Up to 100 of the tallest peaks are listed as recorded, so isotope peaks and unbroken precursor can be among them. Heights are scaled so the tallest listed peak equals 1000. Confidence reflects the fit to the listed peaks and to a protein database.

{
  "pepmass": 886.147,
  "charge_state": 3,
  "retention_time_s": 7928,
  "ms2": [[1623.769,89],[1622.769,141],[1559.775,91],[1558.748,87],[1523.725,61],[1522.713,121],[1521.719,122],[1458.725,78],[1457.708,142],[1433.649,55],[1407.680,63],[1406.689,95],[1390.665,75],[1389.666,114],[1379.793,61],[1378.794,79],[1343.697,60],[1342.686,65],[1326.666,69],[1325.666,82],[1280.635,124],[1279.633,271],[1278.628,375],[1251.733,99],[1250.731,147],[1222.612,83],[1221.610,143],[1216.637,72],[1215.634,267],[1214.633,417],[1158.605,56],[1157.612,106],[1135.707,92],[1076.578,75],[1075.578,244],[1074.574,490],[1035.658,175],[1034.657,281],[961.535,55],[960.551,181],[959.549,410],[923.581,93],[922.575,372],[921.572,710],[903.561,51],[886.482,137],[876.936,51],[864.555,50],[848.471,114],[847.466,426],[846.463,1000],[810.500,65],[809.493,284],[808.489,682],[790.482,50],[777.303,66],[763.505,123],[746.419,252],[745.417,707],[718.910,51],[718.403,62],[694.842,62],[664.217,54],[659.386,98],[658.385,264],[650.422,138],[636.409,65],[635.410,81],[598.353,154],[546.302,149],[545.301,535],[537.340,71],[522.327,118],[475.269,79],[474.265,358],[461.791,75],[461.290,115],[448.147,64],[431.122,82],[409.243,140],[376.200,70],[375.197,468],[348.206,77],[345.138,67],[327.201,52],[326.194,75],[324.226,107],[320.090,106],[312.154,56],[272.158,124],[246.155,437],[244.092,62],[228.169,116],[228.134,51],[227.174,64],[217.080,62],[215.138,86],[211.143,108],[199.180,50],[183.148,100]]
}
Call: TAVKPTPIILTDQGM[+15.9949]DLTSLAVEAR
Posterior probability: 99%
Lower-ranked matches: none
Modified residues: oxidation on M15; Calculated mass: 2655.4153 Da; Explained intensity: 91%; Cleavages seen: 19 of 24; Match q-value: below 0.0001; Neutral mass: 2655.419 Da
Explained peaks:
183.148  internal PI-CO
199.180  internal II-CO
211.143  internal PI
215.138  internal LT
217.080  internal TD
227.174  internal II
228.169  internal VK
244.092  internal DQ
246.155  y2
272.158  b3
320.090  internal GM[+15.9949]D
324.226  internal PII
327.201  internal KPT
345.138  internal TDQ
348.206  b7++
375.197  y3
376.200  y3 M+1
409.243  internal PTPI
448.147  internal DQGM[+15.9949]
461.290  b9++
461.791  b9++ M+1
474.265  y4
475.269  y4 M+1
522.327  internal PTPII
545.301  y5
546.302  y5 M+1
598.353  b6
635.410  internal PTPIIL
636.409  internal PTPIIL M+1
658.385  y6
659.386  y6 M+1
694.842  y13-H2O++
718.403  b14++
718.910  b14++ M+1
745.417  y7
746.419  y7 M+1
790.482  b8-H2O
808.489  b8
809.493  b8 M+1
810.500  b8 M+2
846.463  y8
847.466  y8 M+1
848.471  y8 M+2
903.561  b9-H2O
921.572  b9
922.575  b9 M+1
923.581  b9 M+2
959.549  y9
960.551  y9 M+1
1034.657  b10
1035.658  b10 M+1
1074.574  y10
1075.578  y10 M+1
1076.578  y10 M+2
1135.707  b11
1157.612  y11-CH4SO
1158.605  y11-CH4SO M+1
1214.633  y12-CH4SO
1215.634  y12-CH4SO M+1
1216.637  y12-CH4SO M+2
1221.610  y11
1222.612  y11 M+1
1250.731  b12
1251.733  b12 M+1
1278.628  y12
1279.633  y12 M+1
1280.635  y12 M+2
1342.686  y13-CH4SO
1343.697  y13-CH4SO M+1
1378.794  b13
1379.793  b13 M+1
1389.666  y13-NH3
1390.665  y13-NH3 M+1
1406.689  y13
1457.708  y14-CH4SO
1521.719  y14
1522.713  y14 M+1
1523.725  y14 M+2
1622.769  y15
1623.769  y15 M+1

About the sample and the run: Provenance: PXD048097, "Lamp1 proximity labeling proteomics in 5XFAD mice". Origin (species): Mus musculus. Experimental condition: treatment: proximity labeling with Lamp1 bait. Proteins were subjected to digestion with trypsin. Spectra were acquired by HCD fragmentation; the instrument was Q Exactive.